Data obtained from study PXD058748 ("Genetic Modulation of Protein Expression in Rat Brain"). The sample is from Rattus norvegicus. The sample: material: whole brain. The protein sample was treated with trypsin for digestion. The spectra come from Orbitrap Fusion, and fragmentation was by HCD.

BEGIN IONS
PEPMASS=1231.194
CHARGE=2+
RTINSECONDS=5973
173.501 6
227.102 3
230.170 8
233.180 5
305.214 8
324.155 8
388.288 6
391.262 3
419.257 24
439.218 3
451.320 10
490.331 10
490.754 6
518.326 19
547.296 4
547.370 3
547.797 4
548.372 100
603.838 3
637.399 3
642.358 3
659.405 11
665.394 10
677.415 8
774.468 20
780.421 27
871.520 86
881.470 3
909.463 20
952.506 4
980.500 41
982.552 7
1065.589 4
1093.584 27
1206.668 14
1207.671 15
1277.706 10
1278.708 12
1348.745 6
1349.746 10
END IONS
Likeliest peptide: (+304.21)-NVFDEAILAALEPPEPK(+304.21)
Conf.: near certain
Backbone bonds with an ion: 15 of 16 | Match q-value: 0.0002 | Measured neutral mass: 2460.373 Da | Residues the ladder does not order: L11-E12
Explained peaks: [(548.372, "y2+"), (871.520, "y5+"), (980.500, "b6+"), (1093.584, "b7+"), (780.421, "b4+"), (419.257, "b1+"), (774.468, "y4+"), (909.463, "b5+"), (518.326, "b2+"), (1207.671, "b8+ iso1"), (1206.668, "b8+"), (1278.708, "b9+ iso1"), (659.405, "y3-H2O+"), (451.320, "y1+"), (1277.706, "b9+"), (490.331, "a2+"), (665.394, "b3+"), (305.214, "cleaved tag"), (324.155, "internal EPP"), (677.415, "y3+"), (982.552, "y6-H2O+"), (1348.745, "b10+"), (1065.589, "a7+"), (952.506, "a6+"), (227.102, "internal EP"), (637.399, "a3+"), (881.470, "a5+"), (391.262, "a1+")]